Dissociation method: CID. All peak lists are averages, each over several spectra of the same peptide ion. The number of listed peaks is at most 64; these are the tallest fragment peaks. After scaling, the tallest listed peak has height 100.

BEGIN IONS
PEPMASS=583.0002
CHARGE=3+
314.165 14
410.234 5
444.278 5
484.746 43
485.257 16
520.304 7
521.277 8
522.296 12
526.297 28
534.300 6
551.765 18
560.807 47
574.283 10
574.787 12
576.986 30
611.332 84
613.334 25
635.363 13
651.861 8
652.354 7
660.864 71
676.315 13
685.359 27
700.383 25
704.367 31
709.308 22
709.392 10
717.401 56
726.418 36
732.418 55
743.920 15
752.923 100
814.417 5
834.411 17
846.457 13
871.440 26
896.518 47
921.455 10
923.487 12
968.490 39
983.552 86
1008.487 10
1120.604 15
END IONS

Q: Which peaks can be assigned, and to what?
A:
314.165: b3
526.297: y4
560.807: y10^2
576.986: parent-H2O^3
611.332: b12^2
613.334: y5
651.861: y12-H2O^2
652.354: y12-NH3^2
660.864: y12^2
709.392: y6-NH3
717.401: y13^2
726.418: y6
743.920: y14-H2O^2
752.923: y14^2
896.518: y8
983.552: y9
1120.604: y10

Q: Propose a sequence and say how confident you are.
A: EIAIVTHSGLLSHTLR [high]